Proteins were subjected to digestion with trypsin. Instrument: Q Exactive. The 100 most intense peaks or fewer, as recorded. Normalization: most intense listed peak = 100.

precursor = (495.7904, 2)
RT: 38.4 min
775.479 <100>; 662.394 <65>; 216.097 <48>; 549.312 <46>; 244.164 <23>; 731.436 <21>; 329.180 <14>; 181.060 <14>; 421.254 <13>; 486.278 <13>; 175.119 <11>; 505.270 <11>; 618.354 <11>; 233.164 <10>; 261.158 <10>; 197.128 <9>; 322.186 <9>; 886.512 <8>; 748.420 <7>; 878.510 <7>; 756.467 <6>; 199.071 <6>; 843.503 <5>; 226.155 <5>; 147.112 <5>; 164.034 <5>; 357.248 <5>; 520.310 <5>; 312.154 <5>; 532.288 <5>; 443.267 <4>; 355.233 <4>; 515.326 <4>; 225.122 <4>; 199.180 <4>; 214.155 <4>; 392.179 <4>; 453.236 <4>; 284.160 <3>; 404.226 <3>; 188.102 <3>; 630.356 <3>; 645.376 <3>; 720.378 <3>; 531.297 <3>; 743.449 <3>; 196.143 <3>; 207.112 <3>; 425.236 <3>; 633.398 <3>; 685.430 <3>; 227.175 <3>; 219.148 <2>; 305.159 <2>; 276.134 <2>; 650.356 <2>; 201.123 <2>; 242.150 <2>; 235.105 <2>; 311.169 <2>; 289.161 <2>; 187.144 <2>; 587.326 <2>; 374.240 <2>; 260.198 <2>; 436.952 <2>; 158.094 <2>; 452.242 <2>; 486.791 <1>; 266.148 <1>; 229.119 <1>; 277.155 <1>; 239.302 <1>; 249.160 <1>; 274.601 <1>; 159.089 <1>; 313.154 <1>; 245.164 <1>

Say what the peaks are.
y(1) 175.119 | y(2) 322.186 | y(3) 421.254 | y(4) 549.312 | y(5) 662.394 | y(6) 775.479 | b(2) 216.097 | b(3) 329.180 | y(1)-NH3 158.094 | y(2)-NH3 305.159 | y(3)-NH3 404.226 | y(4)-H2O 531.297 | y(4)-NH3 532.288 | y(7)-NH3 886.512 | b(2)-NH3 199.071 | b(3)-H2O 311.169 | b(3)-NH3 312.154 | b(4)-NH3 425.236 | a(2) 188.102 | int. LL-CO 199.180 | int. QL-CO 214.155 | int. LL 227.175 | int. QL 242.150 | int. QLL 355.233 | b(3)-NH3 isotope 313.154

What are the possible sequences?
SQLLQVFR - 0.99